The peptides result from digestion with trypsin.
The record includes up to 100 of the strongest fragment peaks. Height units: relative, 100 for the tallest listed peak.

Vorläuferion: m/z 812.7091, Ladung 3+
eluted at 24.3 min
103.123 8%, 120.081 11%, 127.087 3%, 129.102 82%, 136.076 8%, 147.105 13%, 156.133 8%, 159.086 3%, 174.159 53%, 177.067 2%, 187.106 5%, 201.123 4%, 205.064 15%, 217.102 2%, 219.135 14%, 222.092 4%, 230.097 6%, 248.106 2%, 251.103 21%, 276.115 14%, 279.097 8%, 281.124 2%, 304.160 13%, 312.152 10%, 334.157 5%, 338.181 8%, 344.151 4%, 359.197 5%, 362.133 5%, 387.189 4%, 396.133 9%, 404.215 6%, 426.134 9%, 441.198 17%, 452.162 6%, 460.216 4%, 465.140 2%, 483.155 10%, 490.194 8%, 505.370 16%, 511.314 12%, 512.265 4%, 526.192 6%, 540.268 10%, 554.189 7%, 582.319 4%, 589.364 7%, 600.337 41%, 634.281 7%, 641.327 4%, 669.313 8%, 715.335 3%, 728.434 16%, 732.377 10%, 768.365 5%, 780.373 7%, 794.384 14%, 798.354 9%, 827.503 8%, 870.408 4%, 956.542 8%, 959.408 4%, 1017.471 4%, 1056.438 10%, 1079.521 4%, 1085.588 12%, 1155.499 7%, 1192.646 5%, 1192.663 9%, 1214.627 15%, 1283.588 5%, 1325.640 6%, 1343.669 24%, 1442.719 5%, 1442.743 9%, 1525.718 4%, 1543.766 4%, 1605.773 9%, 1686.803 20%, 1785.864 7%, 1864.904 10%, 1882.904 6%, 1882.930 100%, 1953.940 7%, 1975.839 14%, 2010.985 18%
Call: DYM(+15.99)GAPVDEVEEEEVKPVQEK
Reliability: 99%
Formula: C104H162N24O41S
Share of listed intensity explained: 56%
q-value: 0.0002
Precursor neutral mass: 2435.105 Da
Peak annotations:
m/z 404.215: y3
m/z 600.337: y5
m/z 728.434: y6
m/z 827.503: y7
m/z 956.542: y8
m/z 1085.588: y9
m/z 1214.627: y10
m/z 1343.669: y11
m/z 1442.743: y12
m/z 1686.803: y14
m/z 1785.864: y15
m/z 1882.930: y16
m/z 1953.940: y17
m/z 2010.985: y18
m/z 1079.521: y19 2+
m/z 279.097: b2
m/z 426.134: b3
m/z 483.155: b4
m/z 554.189: b5
m/z 129.102: y1-H2O
m/z 387.189: y3-NH3
m/z 582.319: y5-H2O
m/z 1325.640: y11-H2O
m/z 1864.904: y16-H2O
m/z 362.133: b3-CH4SO
m/z 465.140: b4-H2O
m/z 490.194: b5-CH4SO
m/z 251.103: a2
m/z 205.064: int(M(+15.99)G)
m/z 441.198: int(PVDE)
m/z 540.268: int(PVDEV)
m/z 669.313: int(PVDEVE)
m/z 136.076: imm. Y